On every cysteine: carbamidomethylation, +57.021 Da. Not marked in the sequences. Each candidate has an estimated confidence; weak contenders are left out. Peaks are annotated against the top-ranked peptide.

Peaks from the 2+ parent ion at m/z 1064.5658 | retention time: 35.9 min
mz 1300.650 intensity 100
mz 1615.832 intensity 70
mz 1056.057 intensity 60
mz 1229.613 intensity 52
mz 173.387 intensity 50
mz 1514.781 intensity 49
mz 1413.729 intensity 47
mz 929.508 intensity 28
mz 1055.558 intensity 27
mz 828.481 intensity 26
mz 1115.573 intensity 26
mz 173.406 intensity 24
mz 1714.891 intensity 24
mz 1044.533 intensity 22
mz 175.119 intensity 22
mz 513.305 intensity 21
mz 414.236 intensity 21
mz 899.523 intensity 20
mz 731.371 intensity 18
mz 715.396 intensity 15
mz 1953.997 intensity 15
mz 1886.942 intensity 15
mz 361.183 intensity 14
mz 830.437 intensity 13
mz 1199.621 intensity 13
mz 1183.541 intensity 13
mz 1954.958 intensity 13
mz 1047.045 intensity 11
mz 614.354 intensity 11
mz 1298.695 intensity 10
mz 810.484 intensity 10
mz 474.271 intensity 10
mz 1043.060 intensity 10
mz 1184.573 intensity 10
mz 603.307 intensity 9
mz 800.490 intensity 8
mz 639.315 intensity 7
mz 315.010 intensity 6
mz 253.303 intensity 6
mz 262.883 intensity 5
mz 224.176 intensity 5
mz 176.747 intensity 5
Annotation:
y_1 175.12
b_2-H2O 224.18
y_3 361.18
b_4 414.24
y_4 474.27
b_5 513.31
y_5 603.31
b_6 614.35
b_7 715.40
y_6 731.37
a_8 800.49
b_8-H2O 810.48
b_8 828.48
y_7 830.44
b_9 899.52
y_8 929.51
y_9 1044.53
precursor-H2O 2+ 1055.56
precursor-NH3 2+ 1056.06
y_10 1115.57
b_12 1199.62
y_11 1229.61
b_13 1298.70
y_12 1300.65
y_13 1413.73
y_14 1514.78
y_15 1615.83
y_16 1714.89
y_18 1886.94
b_19 1954.00
Putative peptide: KLGDVTTLANADVVQEIADR, 0.99
Modified residues: none
Molecular formula: C90H154N26O33
Theoretical neutral mass: 2127.1172 Da
Mass error: -0.1 ppm
Bond coverage: 16 of 19
Source protein: Acetate--CoA ligase (acsA2, A0A0D8FRT3)
Measured neutral mass: 2127.117 Da
Order not shown by the fragments: K1-L2, G3-D4, A18-D19

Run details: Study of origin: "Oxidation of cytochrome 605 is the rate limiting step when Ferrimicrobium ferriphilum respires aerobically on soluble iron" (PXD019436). Taxon: Ferrimicrobium acidiphilum DSM 19497. Digestion was done with trypsin. MS/MS on Orbitrap Fusion, fragmentation by HCD.